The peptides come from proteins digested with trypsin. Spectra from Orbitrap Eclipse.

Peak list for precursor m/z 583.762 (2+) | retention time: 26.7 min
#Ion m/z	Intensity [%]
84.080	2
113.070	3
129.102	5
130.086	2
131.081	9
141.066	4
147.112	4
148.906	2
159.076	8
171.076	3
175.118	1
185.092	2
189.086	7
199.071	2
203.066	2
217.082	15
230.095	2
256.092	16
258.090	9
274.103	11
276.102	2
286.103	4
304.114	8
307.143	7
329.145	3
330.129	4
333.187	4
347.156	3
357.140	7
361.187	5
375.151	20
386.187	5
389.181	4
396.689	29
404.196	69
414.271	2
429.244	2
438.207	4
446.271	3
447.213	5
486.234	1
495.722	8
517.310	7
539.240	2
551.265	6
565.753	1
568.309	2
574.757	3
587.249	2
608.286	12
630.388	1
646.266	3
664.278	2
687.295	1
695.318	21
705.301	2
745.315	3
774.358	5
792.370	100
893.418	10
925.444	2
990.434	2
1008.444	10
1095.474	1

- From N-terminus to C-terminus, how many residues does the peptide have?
  11 residues in total.

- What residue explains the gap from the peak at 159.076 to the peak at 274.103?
  The interval measures 115.027 and matches aspartate (D), residue mass 115.027.

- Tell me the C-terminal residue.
  Lysine [K].

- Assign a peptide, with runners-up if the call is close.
  1) ASDTPSGFPC[Carbamidomethyl]K: 99%

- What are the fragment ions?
    147.112 y1
  307.143 y2
  404.196 y3
  551.265 y4
  608.286 y5
  695.318 y6
  792.370 y7
  396.689 y7++
  893.418 y8
  447.213 y8++
  1008.444 y9
  1095.474 y10
  159.076 b2
  274.103 b3
  375.151 b4
  129.102 y1-H2O
  130.086 y1-NH3
  386.187 y3-H2O
  774.358 y7-H2O
  438.207 y8-H2O++
  990.434 y9-H2O
  495.722 y9-H2O++
  539.240 y10-H2O++
  141.066 b2-H2O
  256.092 b3-H2O
  357.140 b4-H2O
  745.315 b8-H2O
  131.081 a2
  347.156 a4
  574.757 prec-H2O++
  185.092 int PS
  189.086 int DT-CO
  199.071 int DT-H2O
  203.066 int SD
  217.082 int DT
  230.095 int PC[Carbamidomethyl]-CO
  258.090 int PC[Carbamidomethyl]
  286.103 int SDT-H2O
  304.114 int SDT
  389.181 int PSGF
  486.234 int PSGFP
  646.266 int PSGFPC[Carbamidomethyl]
  84.080 imm K-NH3